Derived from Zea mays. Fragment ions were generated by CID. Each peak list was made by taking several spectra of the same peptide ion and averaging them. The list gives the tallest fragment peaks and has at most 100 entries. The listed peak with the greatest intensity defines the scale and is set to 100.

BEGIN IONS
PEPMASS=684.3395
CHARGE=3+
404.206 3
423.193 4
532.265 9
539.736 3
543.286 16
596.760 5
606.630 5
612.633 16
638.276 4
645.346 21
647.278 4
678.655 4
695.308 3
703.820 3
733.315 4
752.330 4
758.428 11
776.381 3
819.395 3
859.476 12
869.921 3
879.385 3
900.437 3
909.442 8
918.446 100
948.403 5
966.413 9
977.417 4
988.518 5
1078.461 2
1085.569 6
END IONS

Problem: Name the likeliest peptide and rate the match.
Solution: SQPTSHGPSSPETLLQDAAK (0.99)

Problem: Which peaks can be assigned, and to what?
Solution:
ion	m/z
y18^2+	918.446
y6	645.346
y18^3+	612.633
y10^2+	543.286
y8	859.476
y7	758.428
y5	532.265
b10	966.413
y18-H2O^2+	909.442
y10	1085.569
b12^2+	596.760
y9	988.518
b10-H2O	948.403
b13^2+	647.278
b6	638.276
parent-NH3^3+	678.655
int PTSH	423.193
y4	404.206
y16^2+	819.395
y17^2+	869.921
b9	879.385
b14^2+	703.820